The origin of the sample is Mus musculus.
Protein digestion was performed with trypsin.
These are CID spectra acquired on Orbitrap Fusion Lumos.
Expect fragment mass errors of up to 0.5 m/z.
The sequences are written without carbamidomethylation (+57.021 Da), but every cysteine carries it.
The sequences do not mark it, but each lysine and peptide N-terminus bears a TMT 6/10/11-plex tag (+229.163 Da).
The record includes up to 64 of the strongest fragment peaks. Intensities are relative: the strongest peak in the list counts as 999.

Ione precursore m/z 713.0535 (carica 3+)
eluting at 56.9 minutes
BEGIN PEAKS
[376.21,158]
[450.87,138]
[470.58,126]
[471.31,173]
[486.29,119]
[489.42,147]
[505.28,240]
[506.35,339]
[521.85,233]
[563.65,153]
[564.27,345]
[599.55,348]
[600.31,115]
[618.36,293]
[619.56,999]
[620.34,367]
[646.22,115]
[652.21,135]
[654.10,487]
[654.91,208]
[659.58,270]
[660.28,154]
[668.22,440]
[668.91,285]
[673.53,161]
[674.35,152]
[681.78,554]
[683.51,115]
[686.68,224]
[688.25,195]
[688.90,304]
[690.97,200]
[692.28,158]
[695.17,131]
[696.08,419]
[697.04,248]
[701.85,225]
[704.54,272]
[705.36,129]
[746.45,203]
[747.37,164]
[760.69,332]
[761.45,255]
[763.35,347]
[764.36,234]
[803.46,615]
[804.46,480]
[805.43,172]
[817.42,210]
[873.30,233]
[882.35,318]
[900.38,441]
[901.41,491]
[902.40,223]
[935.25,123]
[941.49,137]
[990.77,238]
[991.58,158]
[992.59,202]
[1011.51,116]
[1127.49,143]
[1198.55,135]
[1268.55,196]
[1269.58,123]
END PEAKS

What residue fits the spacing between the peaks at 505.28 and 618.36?
Difference 113.08, in line with leucine or isoleucine (L/I) (residue mass 113.08).

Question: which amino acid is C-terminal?
It is lysine (K).

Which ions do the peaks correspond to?
376.21 y1 | 450.87 b5^2 | 505.28 y2 | 506.35 y7^2 or b2 | 564.27 b7^2 | 599.55 b8^2 | 618.36 y3 | 619.56 y9^2 | 668.22 b9^2 | 696.08 b10^2 | 746.45 y4 | 760.69 b11^2 | 763.35 b4 | 803.46 y5 | 817.42 b12^2 | 900.38 b5 | 1011.51 y7

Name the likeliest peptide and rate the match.
YLQEHPEAHGQIEK - firm, 99%

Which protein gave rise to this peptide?
Dedicator of cytokinesis protein 1 (Dock1, Q8BUR4), residues 1550 to 1563.

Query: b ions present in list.
b4, b5, b7, b8, b9, b10, b11 and b12.

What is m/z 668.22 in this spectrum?
m/z 668.22 represents b9^2, namely the first 9 residues (YLQEHPEAH), charge 2+.

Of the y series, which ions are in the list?
y1, y2, y3, y4, y5, y7 and y9.